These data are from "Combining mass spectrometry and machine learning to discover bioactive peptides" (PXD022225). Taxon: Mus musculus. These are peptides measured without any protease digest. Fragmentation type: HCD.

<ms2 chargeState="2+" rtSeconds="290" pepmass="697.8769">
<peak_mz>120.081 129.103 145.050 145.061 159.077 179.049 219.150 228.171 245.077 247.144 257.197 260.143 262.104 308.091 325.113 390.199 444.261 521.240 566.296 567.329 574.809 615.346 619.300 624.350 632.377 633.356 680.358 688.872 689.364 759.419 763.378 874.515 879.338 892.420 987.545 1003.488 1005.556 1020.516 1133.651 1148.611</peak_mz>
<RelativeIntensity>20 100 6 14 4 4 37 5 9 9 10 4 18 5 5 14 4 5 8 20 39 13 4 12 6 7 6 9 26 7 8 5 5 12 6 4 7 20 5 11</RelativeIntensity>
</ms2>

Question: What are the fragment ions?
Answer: 120.081 (immonium F); 219.150 (a2+); 228.171 (VK internal); 245.077 (y2-NH3+); 247.144 (b2+); 257.197 (KK internal); 260.143 (KM internal); 262.104 (y2+); 390.199 (y3+); 521.240 (y4+); 566.296 (y9-NH3++); 567.329 (b9++); 574.809 (y9++); 615.346 (b5-NH3+); 624.350 (b10++); 632.377 (b5+); 688.872 (p-H2O++); 689.364 (p-NH3++); 763.378 (y6+); 874.515 (b7+); 892.420 (y7+); 987.545 (b8-H2O+); 1003.488 (y8-NH3+); 1005.556 (b8+); 1020.516 (y8+); 1133.651 (b9+); 1148.611 (y9+)

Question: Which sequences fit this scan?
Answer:
1. FVKKENKMKNE (99%)

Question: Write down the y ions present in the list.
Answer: y2, y3, y4, y6, y7, y8 and y9.

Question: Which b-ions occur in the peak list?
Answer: b2, b5, b7, b8, b9 and b10.

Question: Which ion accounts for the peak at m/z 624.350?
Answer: It is b10++ at m/z 624.350: the first 10 residues (FVKKENKMKN), charge 2+.

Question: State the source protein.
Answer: UDP-glucuronosyltransferase 2B17 (Ugt2b17, P17717), residues 520 to 530; the same sequence is also encoded elsewhere (other genes: 1).